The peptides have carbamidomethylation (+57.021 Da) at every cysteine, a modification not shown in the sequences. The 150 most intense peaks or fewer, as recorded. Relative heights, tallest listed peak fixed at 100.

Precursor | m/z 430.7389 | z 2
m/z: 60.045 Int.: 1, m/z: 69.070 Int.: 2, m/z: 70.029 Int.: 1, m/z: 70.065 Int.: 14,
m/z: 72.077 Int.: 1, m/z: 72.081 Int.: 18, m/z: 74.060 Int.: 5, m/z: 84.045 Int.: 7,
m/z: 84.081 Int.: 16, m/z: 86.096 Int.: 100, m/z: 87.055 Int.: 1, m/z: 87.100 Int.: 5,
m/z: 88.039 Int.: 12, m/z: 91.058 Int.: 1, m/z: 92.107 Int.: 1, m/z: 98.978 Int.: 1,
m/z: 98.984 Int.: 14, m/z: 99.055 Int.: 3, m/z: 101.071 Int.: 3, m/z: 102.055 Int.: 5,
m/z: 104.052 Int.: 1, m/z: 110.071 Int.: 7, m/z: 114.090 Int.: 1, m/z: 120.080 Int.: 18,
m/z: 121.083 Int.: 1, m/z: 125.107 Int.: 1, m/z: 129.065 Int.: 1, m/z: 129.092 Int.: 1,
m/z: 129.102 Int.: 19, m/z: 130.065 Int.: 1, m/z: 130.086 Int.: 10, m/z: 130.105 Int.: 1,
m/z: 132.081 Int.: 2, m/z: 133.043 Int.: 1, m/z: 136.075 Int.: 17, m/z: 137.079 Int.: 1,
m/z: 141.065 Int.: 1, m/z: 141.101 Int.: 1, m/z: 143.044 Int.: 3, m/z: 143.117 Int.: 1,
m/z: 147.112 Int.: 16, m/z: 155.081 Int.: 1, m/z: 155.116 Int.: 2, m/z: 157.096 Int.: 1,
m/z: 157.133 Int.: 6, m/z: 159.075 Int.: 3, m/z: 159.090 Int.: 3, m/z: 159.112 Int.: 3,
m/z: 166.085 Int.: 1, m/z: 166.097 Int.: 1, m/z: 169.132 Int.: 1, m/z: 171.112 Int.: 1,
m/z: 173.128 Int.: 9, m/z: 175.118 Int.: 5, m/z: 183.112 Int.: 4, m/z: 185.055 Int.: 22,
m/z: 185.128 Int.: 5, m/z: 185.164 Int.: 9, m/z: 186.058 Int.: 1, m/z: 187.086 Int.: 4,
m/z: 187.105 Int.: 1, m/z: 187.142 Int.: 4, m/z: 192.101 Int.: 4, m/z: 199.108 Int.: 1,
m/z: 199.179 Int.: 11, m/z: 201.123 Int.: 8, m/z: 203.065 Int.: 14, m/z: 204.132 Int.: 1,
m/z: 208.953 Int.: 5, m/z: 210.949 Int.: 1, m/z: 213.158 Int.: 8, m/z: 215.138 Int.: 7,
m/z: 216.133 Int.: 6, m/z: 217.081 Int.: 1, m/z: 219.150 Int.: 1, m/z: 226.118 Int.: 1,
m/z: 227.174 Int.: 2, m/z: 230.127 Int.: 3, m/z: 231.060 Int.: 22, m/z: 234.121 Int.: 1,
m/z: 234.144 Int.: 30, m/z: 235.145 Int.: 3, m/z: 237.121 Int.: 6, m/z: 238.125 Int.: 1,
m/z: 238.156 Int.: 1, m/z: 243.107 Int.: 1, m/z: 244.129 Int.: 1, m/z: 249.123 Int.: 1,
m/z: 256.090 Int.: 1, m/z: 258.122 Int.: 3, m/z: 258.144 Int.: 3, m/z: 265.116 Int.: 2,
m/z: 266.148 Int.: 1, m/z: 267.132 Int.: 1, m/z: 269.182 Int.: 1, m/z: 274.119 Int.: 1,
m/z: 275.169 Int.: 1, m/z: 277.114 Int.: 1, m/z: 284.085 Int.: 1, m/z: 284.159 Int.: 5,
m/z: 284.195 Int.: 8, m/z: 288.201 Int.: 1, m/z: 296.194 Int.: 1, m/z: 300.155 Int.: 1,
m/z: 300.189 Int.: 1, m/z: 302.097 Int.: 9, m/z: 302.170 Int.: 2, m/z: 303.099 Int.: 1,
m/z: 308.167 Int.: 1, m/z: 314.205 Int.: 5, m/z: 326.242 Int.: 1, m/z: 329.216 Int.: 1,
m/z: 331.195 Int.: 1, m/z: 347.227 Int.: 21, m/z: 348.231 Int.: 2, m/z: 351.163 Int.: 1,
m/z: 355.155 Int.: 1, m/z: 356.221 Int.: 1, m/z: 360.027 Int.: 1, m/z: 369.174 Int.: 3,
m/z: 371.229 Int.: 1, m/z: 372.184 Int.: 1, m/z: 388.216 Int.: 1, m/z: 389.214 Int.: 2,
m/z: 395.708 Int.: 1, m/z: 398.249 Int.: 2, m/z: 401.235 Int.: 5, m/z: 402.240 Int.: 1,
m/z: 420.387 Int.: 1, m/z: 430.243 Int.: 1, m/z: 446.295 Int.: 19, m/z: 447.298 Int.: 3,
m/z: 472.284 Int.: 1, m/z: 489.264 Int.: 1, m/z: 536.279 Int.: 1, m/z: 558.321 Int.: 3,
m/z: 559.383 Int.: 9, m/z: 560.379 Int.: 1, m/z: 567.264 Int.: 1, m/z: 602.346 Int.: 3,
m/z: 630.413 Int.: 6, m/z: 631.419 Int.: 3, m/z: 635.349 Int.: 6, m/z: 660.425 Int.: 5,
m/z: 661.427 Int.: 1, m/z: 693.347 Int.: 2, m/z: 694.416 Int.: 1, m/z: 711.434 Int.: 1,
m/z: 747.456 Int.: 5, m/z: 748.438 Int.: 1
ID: DDAIVLSK
Confidence in the match: very high
PTMs: none; Explained intensity: 58%; Bonds covered: 6 of 7; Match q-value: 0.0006; From protein: Dolichyl-diphosphooligosaccharide--protein glycosyltransferase subunit 2 (MEDL_56107, A0A8S3UP20); Neutral mass: 859.463 Da
Ions assigned: 60.045 imm(S) | 72.081 imm(V) | 84.081 imm(K-NH3) | 86.096 imm(L/I) | 87.100 imm(L/I) iso1 | 88.039 a1+ | 129.102 y1-H2O+ | 130.086 y1-NH3+ | 130.105 y1-H2O+ iso1 | 147.112 y1+ | 157.133 AI-CO internal | 173.128 LS-CO internal | 183.112 LS-H2O internal | 185.128 AI internal | 185.164 IV-CO internal | 201.123 LS internal | 203.065 a2+ | 213.158 IV internal | 215.138 y4-NH3++ | 216.133 y2-H2O+ | 231.060 b2+ | 234.144 y2+ | 235.145 y2+ iso1 | 284.085 b3-H2O+ | 284.195 AIV internal | 300.155 DAI internal | 300.189 VLS internal | 302.097 b3+ | 303.099 b3+ iso1 | 326.242 IVL internal | 329.216 y3-H2O+ | 347.227 y3+ | 348.231 y3+ iso1 | 446.295 y4+ | 447.298 y4+ iso1 | 559.383 y5+ | 630.413 y6+ | 631.419 y6+ iso1

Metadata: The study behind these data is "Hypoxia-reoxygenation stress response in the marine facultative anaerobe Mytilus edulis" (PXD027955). Origin (species): Mytilus edulis. Sample details: material: digestive gland mitochondria; extract: phosphoprotein enrichment; treatment: hypoxia-reoxygenation (10 min anoxia, 15 min reoxygenation). Peptides were generated by digestion with trypsin. The mass spectrometer was Q Exactive.